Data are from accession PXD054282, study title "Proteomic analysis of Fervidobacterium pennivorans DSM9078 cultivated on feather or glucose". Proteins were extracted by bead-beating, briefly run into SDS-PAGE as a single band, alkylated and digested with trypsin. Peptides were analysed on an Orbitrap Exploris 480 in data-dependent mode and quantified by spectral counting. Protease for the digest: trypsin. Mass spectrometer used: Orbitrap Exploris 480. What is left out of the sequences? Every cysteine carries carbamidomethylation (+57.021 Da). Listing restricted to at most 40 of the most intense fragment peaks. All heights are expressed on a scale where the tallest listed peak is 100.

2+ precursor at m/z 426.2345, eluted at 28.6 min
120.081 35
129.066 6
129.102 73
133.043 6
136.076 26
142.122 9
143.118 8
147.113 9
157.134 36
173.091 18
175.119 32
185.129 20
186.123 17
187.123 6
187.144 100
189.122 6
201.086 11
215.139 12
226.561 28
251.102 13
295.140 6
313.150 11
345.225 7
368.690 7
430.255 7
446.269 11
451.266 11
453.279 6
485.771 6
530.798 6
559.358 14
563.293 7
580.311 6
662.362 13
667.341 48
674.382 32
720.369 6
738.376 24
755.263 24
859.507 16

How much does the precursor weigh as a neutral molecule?
Taking the proton mass 1.00728 off the m/z and then multiplying by 2 gives 850.454 Da.

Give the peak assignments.
175.119 y1, 451.266 y3, 580.311 y4, 667.341 y5, 738.376 y6, 185.129 b2, 720.369 y6-H2O, 157.134 a2, 136.076 imm. Y

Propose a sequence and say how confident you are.
LASEIYR
ID confidence: confident, 99%
Apparently also in the isolation window: TIAEGKDLTAVR, charge 3, m/z 425.24; its peaks: 215.139 b2, 345.225 y3, 446.269 y4, 559.358 y5, 674.382 y6